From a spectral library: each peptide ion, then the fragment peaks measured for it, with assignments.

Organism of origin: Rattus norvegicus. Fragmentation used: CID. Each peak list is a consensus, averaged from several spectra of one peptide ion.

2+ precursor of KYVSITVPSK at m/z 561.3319
171.133: 7;
183.133: 5;
234.133: 11;
247.133: 8;
274.167: 5;
275.167: 10;
284.167: 5;
292.167: 12 b2;
300.167: 5;
313.200: 11;
331.200: 100 y3;
373.233: 13;
374.200: 9;
383.233: 14;
391.267: 13;
401.233: 7;
430.267: 14 y4;
464.300: 7;
472.267: 20;
482.300: 7;
514.267: 5;
531.333: 18;
546.300: 11;
564.300: 10;
573.333: 5;
591.333: 14;
644.400: 19 y6;
657.367: 6;
663.400: 5;
672.400: 22;
692.400: 8 b6;
731.433: 66 y7;
743.467: 8;
755.467: 5;
763.467: 8;
773.433: 19;
791.500: 42;
830.500: 86 y8;
853.467: 7;
993.533: 87
Reliability: very high, 99%

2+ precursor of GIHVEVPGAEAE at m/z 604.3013
70.067: 14 imm P;
72.067: 19;
86.100: 27;
102.067: 47;
120.067: 10;
130.033: 8;
145.000: 8;
147.100: 9;
148.067: 84;
173.133: 11;
187.133: 16;
201.100: 27;
219.100: 100 y2;
220.100: 15 y2 13C;
237.133: 9 int(HV);
279.100: 8;
308.167: 13 b3;
330.133: 14 y3-H2O;
355.167: 29;
381.200: 8;
407.233: 10 b4;
426.200: 14 int(PGAEA);
430.733: 36 b9^2;
481.233: 15;
495.267: 49 b10^2;
530.767: 27 b11^2;
536.267: 28 b5;
537.300: 8;
573.233: 44 y6;
574.267: 15;
606.333: 11;
607.367: 11;
635.367: 97 b6;
636.333: 38;
790.433: 9;
860.467: 28 b9;
989.500: 28 b10;
990.533: 19;
991.500: 8;
1060.533: 10 b11
Reliability: very high, 99%

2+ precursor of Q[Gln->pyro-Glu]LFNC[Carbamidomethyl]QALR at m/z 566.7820
120.067: 100;
175.133: 40;
288.200: 39 y2;
359.233: 46 y3;
381.200: 17 y6^2;
446.233: 17;
454.733: 25 y7^2;
487.300: 41 y4;
646.267: 35 b5;
647.333: 68 y5;
744.333: 33 y6-NH3;
761.367: 67 y6;
845.333: 33 b7;
891.433: 17 y7-NH3
Reliability: very high, 99%